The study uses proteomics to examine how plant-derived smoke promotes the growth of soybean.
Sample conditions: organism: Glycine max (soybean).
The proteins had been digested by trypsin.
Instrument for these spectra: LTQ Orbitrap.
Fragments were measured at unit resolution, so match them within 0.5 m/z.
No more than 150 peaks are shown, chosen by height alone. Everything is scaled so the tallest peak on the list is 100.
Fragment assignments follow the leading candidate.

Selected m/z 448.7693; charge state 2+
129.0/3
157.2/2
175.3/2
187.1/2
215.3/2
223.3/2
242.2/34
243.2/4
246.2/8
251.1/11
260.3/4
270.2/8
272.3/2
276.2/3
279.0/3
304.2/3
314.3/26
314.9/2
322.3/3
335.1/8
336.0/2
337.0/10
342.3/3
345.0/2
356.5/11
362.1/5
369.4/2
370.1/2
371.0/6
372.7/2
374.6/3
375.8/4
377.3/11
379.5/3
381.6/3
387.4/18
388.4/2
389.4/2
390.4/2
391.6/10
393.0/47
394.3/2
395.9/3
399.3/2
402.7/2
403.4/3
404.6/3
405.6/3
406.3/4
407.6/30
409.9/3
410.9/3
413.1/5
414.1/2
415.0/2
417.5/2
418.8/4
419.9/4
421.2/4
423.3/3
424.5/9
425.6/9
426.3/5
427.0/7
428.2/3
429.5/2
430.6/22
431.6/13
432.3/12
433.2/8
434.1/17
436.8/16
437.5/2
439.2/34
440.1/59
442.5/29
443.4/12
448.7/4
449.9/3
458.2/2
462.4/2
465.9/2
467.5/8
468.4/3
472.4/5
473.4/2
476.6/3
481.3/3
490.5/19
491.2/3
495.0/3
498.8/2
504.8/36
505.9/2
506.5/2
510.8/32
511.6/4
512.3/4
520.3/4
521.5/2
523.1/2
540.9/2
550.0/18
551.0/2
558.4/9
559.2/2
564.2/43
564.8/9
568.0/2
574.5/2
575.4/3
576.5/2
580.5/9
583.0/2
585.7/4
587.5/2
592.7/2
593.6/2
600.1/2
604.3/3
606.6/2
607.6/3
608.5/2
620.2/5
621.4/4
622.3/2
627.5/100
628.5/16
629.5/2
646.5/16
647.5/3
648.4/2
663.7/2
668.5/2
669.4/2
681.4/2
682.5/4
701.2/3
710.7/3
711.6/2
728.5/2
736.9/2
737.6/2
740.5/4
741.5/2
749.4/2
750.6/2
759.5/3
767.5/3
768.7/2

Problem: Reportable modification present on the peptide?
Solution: No.

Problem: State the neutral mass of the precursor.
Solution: Computed: 895.524 Da. Method: (m/z − 1.00728) × 2.

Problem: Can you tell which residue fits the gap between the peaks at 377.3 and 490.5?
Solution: Here the gap is 113.2, a match for leucine or isoleucine (L/I) with its residue mass of 113.1.

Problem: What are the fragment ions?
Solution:
242.2: a2
270.2: b2
276.2: y2
314.3: y5(2+)
377.3: y3
407.6: b3
440.1: precursor-H2O(2+)
490.5: y4
627.5: y5
628.5: y5 isotope

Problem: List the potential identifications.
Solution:
1. RLHLTEK, probability 0.90

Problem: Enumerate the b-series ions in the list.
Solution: b2 and b3.

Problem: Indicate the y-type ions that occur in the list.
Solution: y2, y3, y4 and y5.